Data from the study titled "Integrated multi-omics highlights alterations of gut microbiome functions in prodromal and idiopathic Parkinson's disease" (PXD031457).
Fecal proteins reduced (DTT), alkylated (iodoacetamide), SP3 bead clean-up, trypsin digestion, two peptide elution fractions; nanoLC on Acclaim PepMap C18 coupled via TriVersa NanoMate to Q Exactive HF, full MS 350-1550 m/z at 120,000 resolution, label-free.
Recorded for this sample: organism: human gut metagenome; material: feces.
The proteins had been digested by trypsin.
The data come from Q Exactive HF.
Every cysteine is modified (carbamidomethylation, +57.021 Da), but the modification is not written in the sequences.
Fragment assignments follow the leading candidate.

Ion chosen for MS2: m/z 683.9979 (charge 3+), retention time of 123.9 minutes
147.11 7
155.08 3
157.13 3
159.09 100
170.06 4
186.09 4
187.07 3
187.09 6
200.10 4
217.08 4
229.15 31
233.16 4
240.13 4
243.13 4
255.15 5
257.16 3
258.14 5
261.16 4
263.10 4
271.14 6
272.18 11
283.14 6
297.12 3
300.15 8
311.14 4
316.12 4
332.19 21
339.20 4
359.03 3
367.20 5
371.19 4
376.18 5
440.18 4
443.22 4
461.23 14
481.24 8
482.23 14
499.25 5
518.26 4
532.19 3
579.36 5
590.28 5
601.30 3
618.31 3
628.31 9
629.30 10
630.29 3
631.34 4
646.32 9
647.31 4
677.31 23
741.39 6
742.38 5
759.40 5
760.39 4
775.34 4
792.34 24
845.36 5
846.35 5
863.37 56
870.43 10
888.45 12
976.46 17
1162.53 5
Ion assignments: [(147.11, "y1"), (332.19, "y3"), (461.23, "y4"), (590.28, "y5"), (677.31, "y6"), (792.34, "y7"), (863.37, "y8"), (976.46, "y9"), (1162.53, "y10"), (200.10, "b2"), (271.14, "b3"), (499.25, "b5"), (646.32, "b6"), (759.40, "b7"), (888.45, "b8"), (257.16, "y2-H2O"), (258.14, "y2-NH3"), (443.22, "y4-H2O"), (845.36, "y8-H2O"), (846.35, "y8-NH3"), (367.20, "b4-NH3"), (481.24, "b5-H2O"), (482.23, "b5-NH3"), (628.31, "b6-H2O"), (629.30, "b6-NH3"), (741.39, "b7-H2O"), (742.38, "b7-NH3"), (870.43, "b8-H2O"), (186.09, "internal-GQ"), (187.07, "internal-AD"), (217.08, "internal-SE"), (233.16, "internal-FL-CO"), (243.13, "internal-LE"), (261.16, "internal-FL"), (263.10, "internal-DF"), (300.15, "internal-ALD"), (371.19, "internal-AALD"), (376.18, "internal-LDF"), (159.09, "imm W")]
Top hit: QAALDFLEWLADSEEGQK (very strong, 99%)
Modifications: none
Molecular formula: C91H136N22O32
Calculated monoisotopic mass: 2048.9691 Da
Intensity explained: 77%
Bonds covered: 14 of 17
Order not fixed by the main ion series: Q1-A2, L4-D5, G16-Q17